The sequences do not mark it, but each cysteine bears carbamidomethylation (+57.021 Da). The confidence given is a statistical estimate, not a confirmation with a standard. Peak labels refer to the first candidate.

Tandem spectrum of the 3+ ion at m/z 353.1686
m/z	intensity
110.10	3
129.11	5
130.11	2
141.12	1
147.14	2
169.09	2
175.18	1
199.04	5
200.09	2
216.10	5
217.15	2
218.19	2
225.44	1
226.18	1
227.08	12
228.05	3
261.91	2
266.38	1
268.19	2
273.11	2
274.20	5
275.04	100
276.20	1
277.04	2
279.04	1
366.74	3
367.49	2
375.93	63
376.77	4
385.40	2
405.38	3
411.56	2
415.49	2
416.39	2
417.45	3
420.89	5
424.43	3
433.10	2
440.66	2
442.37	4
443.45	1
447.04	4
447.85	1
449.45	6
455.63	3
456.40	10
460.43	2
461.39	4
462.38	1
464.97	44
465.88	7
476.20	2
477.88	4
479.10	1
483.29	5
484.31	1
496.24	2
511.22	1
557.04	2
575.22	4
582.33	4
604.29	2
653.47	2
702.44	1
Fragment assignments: 110.10 = Imm-H; 129.11 = y1-H2O; 147.14 = y1; 218.19 = y2; 375.93 = y8²⁺; 385.40 = b7²⁺; 420.89 = b8²⁺; 449.45 = y9²⁺; 456.40 = b9²⁺; 476.20 = b4; 483.29 = y5; 484.31 = y5+i; 575.22 = b5; 582.33 = y6
Proposed peptide: CM[Oxidation]PAVHGAAK (prob. 99%)
Calculated mass: 1056.4845 Da
Precursor error: -0.5 ppm
Intensity explained: 30%
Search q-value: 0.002
Observed mass: 1056.484 Da
Stretches of unproven order: P3-A4, H6-G7

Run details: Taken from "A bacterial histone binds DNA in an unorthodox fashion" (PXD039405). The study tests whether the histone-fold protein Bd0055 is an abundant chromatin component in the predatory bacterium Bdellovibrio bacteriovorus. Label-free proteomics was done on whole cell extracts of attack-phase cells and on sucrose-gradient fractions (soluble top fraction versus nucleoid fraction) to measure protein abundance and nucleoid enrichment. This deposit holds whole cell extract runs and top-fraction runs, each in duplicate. Enzyme: trypsin. Fragmentation: CID. Expect fragment mass errors of up to 0.5 m/z.